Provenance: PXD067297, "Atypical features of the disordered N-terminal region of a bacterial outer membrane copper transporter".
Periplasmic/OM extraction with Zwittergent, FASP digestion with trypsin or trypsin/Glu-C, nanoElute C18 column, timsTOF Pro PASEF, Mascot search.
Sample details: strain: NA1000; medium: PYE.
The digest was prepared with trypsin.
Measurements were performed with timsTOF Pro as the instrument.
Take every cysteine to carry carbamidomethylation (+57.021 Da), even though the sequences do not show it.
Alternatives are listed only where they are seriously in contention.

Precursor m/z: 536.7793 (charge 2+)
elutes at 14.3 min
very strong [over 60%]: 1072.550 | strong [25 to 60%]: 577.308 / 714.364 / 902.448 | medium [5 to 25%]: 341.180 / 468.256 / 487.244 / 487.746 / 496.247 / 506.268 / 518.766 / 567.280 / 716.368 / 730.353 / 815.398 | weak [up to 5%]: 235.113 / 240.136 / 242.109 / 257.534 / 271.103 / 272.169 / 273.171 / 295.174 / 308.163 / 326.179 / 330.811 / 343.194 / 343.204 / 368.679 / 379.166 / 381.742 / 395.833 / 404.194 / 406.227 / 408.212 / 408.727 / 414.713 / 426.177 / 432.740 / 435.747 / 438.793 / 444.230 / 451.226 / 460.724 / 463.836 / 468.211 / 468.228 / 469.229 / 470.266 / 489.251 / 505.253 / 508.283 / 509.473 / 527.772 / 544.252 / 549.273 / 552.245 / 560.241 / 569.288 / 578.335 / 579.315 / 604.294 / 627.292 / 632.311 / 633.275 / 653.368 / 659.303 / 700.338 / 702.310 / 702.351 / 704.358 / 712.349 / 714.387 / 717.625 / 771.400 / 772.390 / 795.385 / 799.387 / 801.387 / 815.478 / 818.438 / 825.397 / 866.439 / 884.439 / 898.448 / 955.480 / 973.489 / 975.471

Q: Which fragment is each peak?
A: precursor = 1072.550 | y8 = 902.448 | y6 = 714.364 | y5 = 577.308 | y4 = 506.268 | a5 = 468.256 | y9++ = 487.244 | b5 = 496.247 | b6 = 567.280 | b4-H2O = 341.180 | b7 = 730.353 | y9 = 973.489 | b8 = 801.387 | precursor-H2O++ = 527.772 | b3-H2O = 240.136 | y2 = 272.169 | y3 = 343.204 | y4-NH3 = 489.251 | b6-H2O = 549.273 | y7++ = 408.212 | a7 = 702.351 | b7-H2O = 712.349 | b9 = 898.448 | y9-H2O = 955.480 | y8-H2O = 884.439 | y3-NH3 = 326.179

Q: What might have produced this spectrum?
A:
- VASTHAYAPR (confidence 99%)

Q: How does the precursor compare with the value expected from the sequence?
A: Taking 536.7803 as the calculated m/z, the error equals -2.0 ppm.

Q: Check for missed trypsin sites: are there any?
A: Zero.

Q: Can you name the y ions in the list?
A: y2, y3, y4, y5, y6, y7, y8 and y9.